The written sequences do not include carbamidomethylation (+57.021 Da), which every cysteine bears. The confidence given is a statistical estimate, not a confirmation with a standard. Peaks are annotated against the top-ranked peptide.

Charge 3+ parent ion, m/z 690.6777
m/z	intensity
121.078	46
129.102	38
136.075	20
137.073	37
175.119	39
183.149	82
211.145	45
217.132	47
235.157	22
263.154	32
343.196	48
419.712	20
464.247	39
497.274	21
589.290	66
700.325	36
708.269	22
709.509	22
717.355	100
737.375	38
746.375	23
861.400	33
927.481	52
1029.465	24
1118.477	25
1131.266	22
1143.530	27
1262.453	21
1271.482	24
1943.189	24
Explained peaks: 175.119 [y1 +R], 589.290 [y5], 717.355 [y6 +Q], 927.481 [y8 +PI], 464.247 [y8(2+)], 746.375 [b6], 861.400 [b7 +D], 1143.530 [b10 +PAN], 700.325 [y6-NH3], 136.075 [imm(Y)]
Candidate: LDKPYEDPANPIQGLEDR 90%
Modifications: none; Monoisotopic mass: 2069.0065 Da; Cleavages seen: 6 of 17; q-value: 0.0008; Taxon: Physcomitrium patens; Residues whose order the peaks leave open: L1-E6, P8-N10, P11-I12, G14-D17

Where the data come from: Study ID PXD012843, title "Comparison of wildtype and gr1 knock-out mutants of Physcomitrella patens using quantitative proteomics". The sample derives from Physcomitrium patens. Protease: trypsin. Measured on Q Exactive (HCD).